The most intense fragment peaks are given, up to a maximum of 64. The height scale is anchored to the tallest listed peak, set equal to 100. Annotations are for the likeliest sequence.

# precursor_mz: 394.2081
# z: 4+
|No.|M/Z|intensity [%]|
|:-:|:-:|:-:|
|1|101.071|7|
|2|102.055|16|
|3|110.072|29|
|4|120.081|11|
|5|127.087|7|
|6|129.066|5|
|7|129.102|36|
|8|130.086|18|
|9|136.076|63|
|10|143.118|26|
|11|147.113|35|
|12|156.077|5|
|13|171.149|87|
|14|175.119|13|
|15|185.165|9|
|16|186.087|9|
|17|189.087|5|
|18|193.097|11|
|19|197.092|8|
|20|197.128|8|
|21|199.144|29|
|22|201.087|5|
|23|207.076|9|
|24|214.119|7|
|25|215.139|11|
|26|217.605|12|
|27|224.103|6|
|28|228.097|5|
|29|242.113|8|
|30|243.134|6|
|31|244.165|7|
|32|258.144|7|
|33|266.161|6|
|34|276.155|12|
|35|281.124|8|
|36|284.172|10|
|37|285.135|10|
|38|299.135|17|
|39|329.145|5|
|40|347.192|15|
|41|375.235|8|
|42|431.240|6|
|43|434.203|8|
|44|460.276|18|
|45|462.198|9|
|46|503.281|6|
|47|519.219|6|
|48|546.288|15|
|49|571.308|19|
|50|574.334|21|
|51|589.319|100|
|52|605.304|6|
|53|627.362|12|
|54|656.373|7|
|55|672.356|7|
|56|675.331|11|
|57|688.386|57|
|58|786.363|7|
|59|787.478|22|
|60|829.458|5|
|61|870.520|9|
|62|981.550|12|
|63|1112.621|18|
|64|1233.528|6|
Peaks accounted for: 147.113 is y1 +K, 284.172 is y2 +H, 431.240 is y3 +F, 870.520 is y7, 1112.621 is y10 +GGQ, 242.113 is b2 +(+26)-QS, 299.135 is b3 +G, 462.198 is b4 +Y, 519.219 is b5 +G, 129.102 is y1-H2O, 130.086 is y1-NH3, 266.161 is y2-H2O, 981.550 is y8-NH3, 224.103 is b2-H2O, 281.124 is b3-H2O, 127.087 is a1, 214.119 is a2, 434.203 is a4, 101.071 is imm. Q, 110.072 is imm. H, 120.081 is imm. F, 136.076 is imm. Y
Candidates, best first:
#1 (+26)-QSGYGGQTKPIFHK (90%)
Calculated mass: 1572.8049 Da
Mass error: -1.0 ppm
Intensity explained: 34%
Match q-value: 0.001
Observed mass: 1572.803 Da
Residues the ladder does not order: Q1-S2, G6-Q7, T8-I11

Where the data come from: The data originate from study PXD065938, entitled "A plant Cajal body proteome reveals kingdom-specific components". Organism: Nicotiana benthamiana. Digestion of the proteins employed trypsin. Fragments with a clear isotope pattern were recalculated as singly charged ions.